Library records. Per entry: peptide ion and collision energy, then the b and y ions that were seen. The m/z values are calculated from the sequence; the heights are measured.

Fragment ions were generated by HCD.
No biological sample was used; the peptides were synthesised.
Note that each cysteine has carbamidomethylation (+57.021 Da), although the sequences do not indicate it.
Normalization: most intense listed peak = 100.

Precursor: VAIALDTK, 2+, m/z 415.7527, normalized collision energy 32
(147.113,33) = y1
(171.113,64) = b2
(248.160,82) = y2
(284.197,8) = b3
(363.187,43) = y3
(476.271,48) = y4
(547.309,98) = y5
(660.393,100) = y6
(731.430,62) = y7

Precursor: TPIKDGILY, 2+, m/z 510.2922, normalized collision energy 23
(182.081,100) = y1
(199.108,15) = b2
(295.165,44) = y2
(312.192,7) = b3
(363.213,6) = b7(2+)
(408.249,1) = y3
(411.242,5) = y7(2+)
(419.755,56) = b8(2+)
(440.287,3) = b4
(459.768,78) = y8(2+)
(465.271,1) = y4
(555.314,2) = b5
(580.298,1) = y5
(708.393,10) = y6
(725.419,40) = b7
(821.477,15) = y7
(838.503,51) = b8
(918.529,4) = y8

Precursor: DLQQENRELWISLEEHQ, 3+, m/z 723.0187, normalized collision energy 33
(147.076,20) = y1
(229.118,28) = b2
(284.135,71) = y2
(328.156,1) = y5(2+)
(357.177,14) = b3
(371.672,1) = y6(2+)
(413.178,25) = y3
(428.214,3) = y7(2+)
(442.715,5) = b7(2+)
(485.235,5) = b4
(507.236,17) = b8(2+)
(521.254,1) = y8(2+)
(542.221,25) = y4
(563.778,6) = b9(2+)
(614.278,6) = b5
(642.317,2) = y10(2+)
(655.305,24) = y5
(656.818,18) = b10(2+)
(713.360,4) = b11(2+)
(720.367,2) = y11(2+)
(742.337,100) = y6
(777.389,8) = y12(2+)
(841.910,13) = y13(2+)
(855.421,39) = y7
(884.422,3) = b7
(905.940,18) = y14(2+)
(969.969,9) = y15(2+)
(1013.465,18) = b8
(1041.500,15) = y8
(1126.549,40) = b9
(1154.584,1) = y9
(1312.628,13) = b10

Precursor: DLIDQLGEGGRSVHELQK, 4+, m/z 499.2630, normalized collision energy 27
(147.113,15) = y1
(229.118,78) = b2
(342.202,9) = b3
(432.893,6) = y12(3+)
(470.588,9) = y13(3+)
(493.251,9) = b14(3+)
(513.274,6) = y14(3+)
(551.617,19) = y15(3+)
(555.804,20) = y10(2+)
(589.311,31) = y16(3+)
(620.326,14) = y11(2+)
(648.836,100) = y12(2+)
(654.357,6) = y5
(705.378,88) = y13(2+)
(769.408,36) = y14(2+)
(826.921,55) = y15(2+)
(840.457,6) = y7

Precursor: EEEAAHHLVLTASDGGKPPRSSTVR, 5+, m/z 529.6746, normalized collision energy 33
(175.119,9) = y1
(259.092,5) = b2
(274.187,1) = y2
(300.507,4) = y8(3+)
(343.205,1) = y9(3+)
(353.204,1) = y6(2+)
(362.212,1) = y10(3+)
(375.235,1) = y3
(381.219,26) = y11(3+)
(388.135,1) = b3
(401.730,6) = y7(2+)
(402.667,1) = b7(2+)
(419.562,6) = y12(3+)
(448.572,18) = y13(3+)
(450.257,100) = y8(2+)
(459.209,1) = b8(2+)
(472.251,12) = y14(3+)
(505.934,15) = y15(3+)
(508.743,3) = b9(2+)
(514.304,5) = y9(2+)
(542.815,12) = y10(2+)
(543.629,11) = y16(3+)
(549.299,4) = y5
(571.325,66) = y11(2+)
(576.651,1) = y17(3+)
(628.839,38) = y12(2+)
(660.032,4) = y19(3+)
(667.268,1) = b6
(672.355,67) = y13(2+)
(707.873,44) = y14(2+)
(728.366,1) = b21(3+)
(753.077,1) = y22(3+)
(758.397,42) = y15(2+)
(804.327,2) = b7
(814.939,10) = y16(2+)
(864.474,3) = y17(2+)
(917.411,1) = b8
(921.016,1) = y18(2+)
(1016.480,1) = b9

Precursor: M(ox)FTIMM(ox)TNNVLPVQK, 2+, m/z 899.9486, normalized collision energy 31
(147.113,4) = y1
(275.171,14) = y2
(295.111,28) = b2
(374.240,3) = y3
(396.159,17) = b3
(471.293,100) = y4
(509.243,3) = b4
(584.377,19) = y5
(911.531,4) = y8
(1012.579,14) = y9
(1159.614,12) = y10
(1215.521,3) = b10
(1290.654,22) = y11
(1403.739,8) = y12
(1504.786,3) = y13

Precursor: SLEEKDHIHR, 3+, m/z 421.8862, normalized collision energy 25
(175.119,9) = y1
(201.123,20) = b2
(213.135,2) = y3(2+)
(281.664,6) = y4(2+)
(312.178,13) = y2
(330.166,2) = b3
(339.178,1) = y5(2+)
(403.225,11) = y6(2+)
(420.198,3) = b7(2+)
(425.262,7) = y3
(467.746,18) = y7(2+)
(532.268,100) = y8(2+)
(545.270,1) = b9(2+)
(562.321,8) = y4
(588.810,9) = y9(2+)
(677.348,5) = y5
(702.330,2) = b6
(805.443,1) = y6
(839.389,2) = b7

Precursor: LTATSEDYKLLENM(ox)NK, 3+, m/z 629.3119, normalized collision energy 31
(131.081,1) = y2(2+)
(147.113,10) = y1
(215.139,48) = b2
(261.156,10) = y2
(387.224,2) = b4
(408.191,5) = y3
(503.273,4) = y8(2+)
(522.234,16) = y4
(584.805,14) = y9(2+)
(618.330,2) = b11(2+)
(642.319,8) = y10(2+)
(651.277,20) = y5
(706.840,10) = y11(2+)
(739.872,2) = b13(2+)
(750.356,37) = y12(2+)
(764.361,22) = y6
(800.880,47) = y13(2+)
(836.398,100) = y14(2+)
(877.445,21) = y7
(886.922,52) = y15(2+)
(1005.540,8) = y8
(1168.603,7) = y9
(1283.630,4) = y10
(1412.673,2) = y11
(1499.705,2) = y12

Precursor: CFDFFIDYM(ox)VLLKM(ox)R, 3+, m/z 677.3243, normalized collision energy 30
(175.119,24) = y1
(308.106,47) = b2
(322.154,10) = y2
(423.133,100) = b3
(450.249,25) = y3
(461.764,4) = y7(2+)
(543.296,28) = y8(2+)
(563.333,31) = y4
(570.202,14) = b4
(600.809,37) = y9(2+)
(657.351,61) = y10(2+)
(676.417,33) = y5
(730.886,74) = y11(2+)
(775.486,23) = y6
(804.420,40) = y12(2+)
(861.933,84) = y13(2+)
(922.521,16) = y7
(935.468,12) = y14(2+)
(1085.585,11) = y8
(1200.612,18) = y9
(1313.696,5) = y10